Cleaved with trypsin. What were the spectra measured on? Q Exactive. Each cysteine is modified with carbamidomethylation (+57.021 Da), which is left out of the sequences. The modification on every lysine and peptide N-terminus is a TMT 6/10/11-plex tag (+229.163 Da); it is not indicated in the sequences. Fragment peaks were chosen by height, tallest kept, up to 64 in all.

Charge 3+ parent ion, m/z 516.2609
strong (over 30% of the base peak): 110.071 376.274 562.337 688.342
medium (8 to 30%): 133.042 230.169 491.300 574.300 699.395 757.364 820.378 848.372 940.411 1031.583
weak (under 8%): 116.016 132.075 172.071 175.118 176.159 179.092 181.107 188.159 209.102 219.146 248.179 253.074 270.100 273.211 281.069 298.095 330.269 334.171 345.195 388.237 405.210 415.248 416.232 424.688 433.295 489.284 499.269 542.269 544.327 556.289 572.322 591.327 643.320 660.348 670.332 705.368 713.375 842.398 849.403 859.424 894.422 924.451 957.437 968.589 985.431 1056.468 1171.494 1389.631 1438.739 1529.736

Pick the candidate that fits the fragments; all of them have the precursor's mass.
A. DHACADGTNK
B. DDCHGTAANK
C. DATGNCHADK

DATGNCHADK (C).

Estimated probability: 99%
Annotation: imm. H = 110.071; imm. C(cam) = 133.042; int(GN) = 172.071; int(HA-CO) = 181.107; int(HA) = 209.102; whole tag = 230.169; int(CH-CO) = 270.100; int(CH) = 298.095; b1 = 345.195; y1 = 376.274; a2 = 388.237; b2 = 416.232; a3 = 489.284; y2 = 491.300; b3-H2O = 499.269; y3-H2O = 544.327; b4-H2O = 556.289; y3 = 562.337; b4 = 574.300; a5 = 660.348; b5-H2O = 670.332; b5 = 688.342; y4 = 699.395; a6 = 820.378; y5-NH3 = 842.398; b6 = 848.372; y5 = 859.424; a7 = 957.437; b7 = 985.431; b8 = 1056.468; b9 = 1171.494